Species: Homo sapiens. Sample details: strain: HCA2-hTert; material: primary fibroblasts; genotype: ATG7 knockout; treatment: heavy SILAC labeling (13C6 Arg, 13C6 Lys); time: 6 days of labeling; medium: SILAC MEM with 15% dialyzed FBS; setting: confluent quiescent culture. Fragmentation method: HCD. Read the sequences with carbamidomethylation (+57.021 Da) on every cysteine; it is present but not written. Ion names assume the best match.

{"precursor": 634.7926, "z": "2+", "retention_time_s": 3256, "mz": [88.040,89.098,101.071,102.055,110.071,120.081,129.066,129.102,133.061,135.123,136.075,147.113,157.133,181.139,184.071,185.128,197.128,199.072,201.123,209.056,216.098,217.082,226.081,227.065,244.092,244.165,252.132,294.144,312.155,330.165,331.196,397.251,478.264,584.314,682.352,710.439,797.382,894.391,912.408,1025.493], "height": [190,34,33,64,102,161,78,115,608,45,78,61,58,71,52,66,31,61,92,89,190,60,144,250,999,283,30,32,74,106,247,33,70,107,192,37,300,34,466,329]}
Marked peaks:
mz,ion
147.11,y1 +K
244.17,y2 +P
331.20,y3 +S
478.26,y4 +F
682.35,y6 +GF
797.38,y7 +N[Deamidated]
912.41,y8 +D
1025.49,y9 +I
244.09,b2 +DQ
129.10,y1-H2O
894.39,y8-H2O
226.08,b2-H2O
227.07,b2-NH3
88.04,a1
216.10,a2
101.07,imm Q
120.08,imm F
Interpretation: DQIDN[Deamidated]GFFSPK
Assignment confidence: 99%
Lower-ranked matches: none
Modified residues: deamidation on N5; Calculated mass: 1267.5721 Da; Mass error: -1.1 ppm; Share of listed intensity explained: 67%; Protein: Glycogen phosphorylase, liver form (PYGL, P06737); Residues: 744-754; Precursor neutral mass: 1267.571 Da